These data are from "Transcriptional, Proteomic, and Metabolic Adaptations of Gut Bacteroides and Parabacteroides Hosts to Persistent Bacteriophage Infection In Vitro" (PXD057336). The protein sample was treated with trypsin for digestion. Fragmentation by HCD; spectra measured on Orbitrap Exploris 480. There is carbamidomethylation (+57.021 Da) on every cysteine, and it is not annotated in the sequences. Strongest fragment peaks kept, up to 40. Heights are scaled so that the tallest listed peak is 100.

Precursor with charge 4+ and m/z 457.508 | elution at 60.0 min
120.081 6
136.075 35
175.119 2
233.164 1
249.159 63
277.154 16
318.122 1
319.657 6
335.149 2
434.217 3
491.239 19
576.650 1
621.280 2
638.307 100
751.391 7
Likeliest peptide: VERPGEAKPLDFTIVR
Certainty: 60%
Precursor neutral mass: 1826.003 Da
Fragment ions: {"120.081": "Imm-F", "175.119": "y1", "576.650": "y15+++"}